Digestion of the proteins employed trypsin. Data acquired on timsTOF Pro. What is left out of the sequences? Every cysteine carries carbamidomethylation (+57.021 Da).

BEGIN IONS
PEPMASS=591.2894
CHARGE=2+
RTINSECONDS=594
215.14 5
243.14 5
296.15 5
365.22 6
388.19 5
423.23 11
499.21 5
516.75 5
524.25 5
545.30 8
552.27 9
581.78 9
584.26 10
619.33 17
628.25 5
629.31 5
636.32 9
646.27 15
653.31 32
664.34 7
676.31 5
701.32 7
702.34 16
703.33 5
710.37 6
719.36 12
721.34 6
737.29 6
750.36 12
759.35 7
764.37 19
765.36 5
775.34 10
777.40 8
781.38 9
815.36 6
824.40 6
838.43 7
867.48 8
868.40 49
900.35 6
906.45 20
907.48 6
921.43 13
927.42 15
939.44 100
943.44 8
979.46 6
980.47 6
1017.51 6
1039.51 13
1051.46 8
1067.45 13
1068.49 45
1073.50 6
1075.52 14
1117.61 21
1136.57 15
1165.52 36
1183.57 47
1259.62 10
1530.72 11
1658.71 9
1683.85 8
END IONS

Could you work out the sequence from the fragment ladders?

Converting the precursor at m/z 591.2894 (2+) to neutral mass gives 1180.564 Da.

Reading the y ions from the C-terminus, with water plus a proton (19.018) as the start:
y ion 423.23: +404.21 = an open gap
y ion 552.27: +129.04 = E
y ion 653.31: +101.04 = T
y ion 781.38: +128.07 = Q
y ion 868.40: +87.02 = S
y ion 939.44: +71.04 = A
y ion 1068.49: +129.05 = E
End of the y ladder to MH+: 113.08 = L/I

Reading the b ions from the N-terminus, with a proton (1.007) as the start:
b2 243.14: +242.13 = a gap (could be E + L/I, or K + N, in either order)
b ion 759.35: +516.21 = an open gap
From the last b ion to the whole peptide (MH+ - H2O): 404.21 = an open gap

Partial sequence: LEASQTE[404.21]. Each L may be isoleucine.

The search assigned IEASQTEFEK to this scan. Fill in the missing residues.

Gap 404.21 -> FEK (404.206)
The whole peptide comes to 1180.561 Da, against 1180.564 measured.

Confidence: near certain
Peak identities: y3 (423.23), y4 (552.27), y5 (653.31), y6 (781.38), y7 (868.40), y8 (939.44), y9 (1068.49), b2 (243.14), b7 (759.35), y8-H2O (921.43), y9-NH3 (1051.46), a2 (215.14)